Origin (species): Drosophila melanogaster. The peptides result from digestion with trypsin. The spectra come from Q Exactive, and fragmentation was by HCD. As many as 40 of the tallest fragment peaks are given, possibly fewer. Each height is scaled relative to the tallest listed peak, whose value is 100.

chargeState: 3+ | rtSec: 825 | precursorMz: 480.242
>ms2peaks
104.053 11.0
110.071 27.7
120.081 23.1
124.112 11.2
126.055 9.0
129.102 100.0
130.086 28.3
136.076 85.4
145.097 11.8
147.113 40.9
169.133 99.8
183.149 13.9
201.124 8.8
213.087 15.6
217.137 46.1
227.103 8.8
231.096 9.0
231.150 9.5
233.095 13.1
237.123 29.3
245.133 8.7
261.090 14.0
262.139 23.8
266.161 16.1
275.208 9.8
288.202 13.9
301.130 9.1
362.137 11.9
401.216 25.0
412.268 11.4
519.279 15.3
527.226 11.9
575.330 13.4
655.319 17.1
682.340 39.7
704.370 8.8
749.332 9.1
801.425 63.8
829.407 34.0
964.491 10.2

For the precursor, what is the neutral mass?
The expression (m/z − 1.00728) × 3 evaluates to 1437.704 Da.

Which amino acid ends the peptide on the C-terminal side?
It is lysine (K).

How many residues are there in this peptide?
A total of 11 residues.

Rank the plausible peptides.
LMETYPEYHKK (confidence 0.90)

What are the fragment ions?
147.113 y1
275.208 y2
412.268 y3
575.330 y4
704.370 y5
801.425 y6
401.216 y6++
964.491 y7
245.133 b2
129.102 y1-H2O
130.086 y1-NH3
217.137 a2
213.087 int ET-H2O
227.103 int PE
231.096 int ET
233.095 int ME-CO
261.090 int ME
266.161 int HK
301.130 int YH
362.137 int MET
527.226 int PEYH
655.319 int PEYHK
104.053 immonium M
110.071 immonium H
136.076 immonium Y

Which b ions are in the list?
b2.

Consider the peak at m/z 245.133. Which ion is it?
The ion at m/z 245.133 is b2, corresponding to the first 2 residues (LM), charge 1+.

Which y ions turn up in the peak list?
y1, y2, y3, y4, y5, y6 and y7.